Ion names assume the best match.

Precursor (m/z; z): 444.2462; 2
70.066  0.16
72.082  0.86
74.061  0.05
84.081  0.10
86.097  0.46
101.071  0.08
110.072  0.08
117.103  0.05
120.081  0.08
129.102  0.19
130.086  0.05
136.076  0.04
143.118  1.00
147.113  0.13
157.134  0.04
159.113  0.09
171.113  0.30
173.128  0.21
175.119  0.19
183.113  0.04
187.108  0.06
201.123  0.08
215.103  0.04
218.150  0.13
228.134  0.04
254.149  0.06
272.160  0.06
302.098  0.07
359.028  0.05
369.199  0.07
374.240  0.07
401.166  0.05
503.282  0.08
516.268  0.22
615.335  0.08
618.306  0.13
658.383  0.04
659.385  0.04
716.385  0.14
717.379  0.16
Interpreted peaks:
imm. V 72.082
imm. K-NH3 84.081
imm. L/I 86.097
y1-H2O 129.102
y1-NH3 130.086
a2 143.118
y1 147.113
b2 171.113
int(VD-CO) 187.108
y2-NH3 201.123
int(VD) 215.103
y2 218.150
int(GVA) 228.134
int(DEG) 302.098
y4 374.240
int(VDEG) 401.166
y5 503.282
y6 618.306
y7 717.379
Assignment: GLVDEGVAK
Assignment confidence: very strong
Modified residues: none
Elemental formula: C38H66N10O14
Calculated mass: 886.4760 Da
Share of listed intensity explained: 68%
Backbone bonds with an ion: 6 of 8
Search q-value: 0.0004
Taxon: Glycine max
Probably co-isolated: AVTVFGHR, charge 2, m/z 443.75; its peaks: y1 175.119, b3 272.160, y3 369.199, y4 516.268, y5 615.335, y6 716.385

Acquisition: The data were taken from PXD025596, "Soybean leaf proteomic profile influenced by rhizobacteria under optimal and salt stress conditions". The sample is from Glycine max. Protease: trypsin. The spectra were recorded on Q Exactive HF.